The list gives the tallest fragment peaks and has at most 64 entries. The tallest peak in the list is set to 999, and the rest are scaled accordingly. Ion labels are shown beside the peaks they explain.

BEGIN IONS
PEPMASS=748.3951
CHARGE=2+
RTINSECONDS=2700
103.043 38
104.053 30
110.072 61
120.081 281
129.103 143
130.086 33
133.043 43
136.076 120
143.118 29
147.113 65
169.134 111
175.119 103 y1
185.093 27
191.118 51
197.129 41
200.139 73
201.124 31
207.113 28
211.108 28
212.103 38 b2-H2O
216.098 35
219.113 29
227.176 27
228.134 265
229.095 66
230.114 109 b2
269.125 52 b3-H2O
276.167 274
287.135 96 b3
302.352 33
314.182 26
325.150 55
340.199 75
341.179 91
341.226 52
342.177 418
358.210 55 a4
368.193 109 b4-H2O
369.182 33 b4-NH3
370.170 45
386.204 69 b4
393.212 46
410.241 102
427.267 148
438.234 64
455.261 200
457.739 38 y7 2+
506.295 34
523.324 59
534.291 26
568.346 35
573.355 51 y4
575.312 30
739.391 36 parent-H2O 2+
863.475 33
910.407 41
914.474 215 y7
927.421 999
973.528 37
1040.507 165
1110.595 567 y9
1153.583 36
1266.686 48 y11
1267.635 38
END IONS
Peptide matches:
- QTGVPVPEDLVWR (99%)
Chemical formula: C68H106N18O20; Share of listed intensity explained: 25%; Cleavages seen: 6 of 12; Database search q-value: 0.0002; Source protein: Kinase/ NEK / Serine/threonine protein kinase (QR46_0386, A0A132NZM4)

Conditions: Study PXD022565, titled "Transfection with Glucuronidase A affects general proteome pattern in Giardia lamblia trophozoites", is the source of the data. The sample under study is from Giardia duodenalis assemblage B. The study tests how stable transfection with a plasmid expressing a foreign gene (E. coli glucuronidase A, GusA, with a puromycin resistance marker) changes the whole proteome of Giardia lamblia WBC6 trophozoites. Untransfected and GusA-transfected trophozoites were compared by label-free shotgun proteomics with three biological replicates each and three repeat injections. Sample details: strain: WBC6; material: trophozoites; genotype: wild type (untransfected); medium: modified TYI-S-33. Cleaved with trypsin. Peptides were fragmented with HCD and the spectra were recorded on Q Exactive HF.